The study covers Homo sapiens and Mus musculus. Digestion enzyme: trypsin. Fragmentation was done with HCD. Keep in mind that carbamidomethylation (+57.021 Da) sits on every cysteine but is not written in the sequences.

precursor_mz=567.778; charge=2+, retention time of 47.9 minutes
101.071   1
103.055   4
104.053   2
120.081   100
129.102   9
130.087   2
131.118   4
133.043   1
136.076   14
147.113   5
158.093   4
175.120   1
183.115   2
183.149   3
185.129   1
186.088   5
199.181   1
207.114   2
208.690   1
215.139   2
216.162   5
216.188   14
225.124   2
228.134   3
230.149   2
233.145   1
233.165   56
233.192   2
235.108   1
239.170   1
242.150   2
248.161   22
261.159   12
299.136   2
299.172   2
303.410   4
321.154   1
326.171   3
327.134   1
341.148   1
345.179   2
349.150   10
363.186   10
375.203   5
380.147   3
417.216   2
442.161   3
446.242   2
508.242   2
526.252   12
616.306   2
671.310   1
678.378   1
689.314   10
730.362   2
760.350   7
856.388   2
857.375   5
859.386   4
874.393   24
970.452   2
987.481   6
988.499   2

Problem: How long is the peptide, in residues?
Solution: 9 residues in total.

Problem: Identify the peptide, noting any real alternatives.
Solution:
1. FLNAESYYK - 0.98

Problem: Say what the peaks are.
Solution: imm F (120.081) | y1-H2O (129.102) | y1-NH3 (130.087) | imm Y (136.076) | y1 (147.113) | internal NA-CO (158.093) | internal NA (186.088) | internal LN (228.134) | a2 (233.165) | b2 (261.159) | internal LNA (299.172) | internal YY (327.134) | b3 (375.203) | internal ESY (380.147) | b4 (446.242) | y5-H2O (671.310) | y5 (689.314) | y6 (760.350) | y7-H2O (856.388) | y7-NH3 (857.375) | y7 (874.393) | y8-NH3 (970.452) | y8 (987.481)

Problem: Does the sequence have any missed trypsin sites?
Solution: The peptide contains none.

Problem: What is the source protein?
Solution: Tetratricopeptide repeat protein 14 (TTC14, Q96N46, Homo sapiens), residues 398 to 406; it is shared, with other genes numbering 1.

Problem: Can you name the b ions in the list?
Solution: b2, b3 and b4.

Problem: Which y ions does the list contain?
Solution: y1, y5, y6, y7 and y8.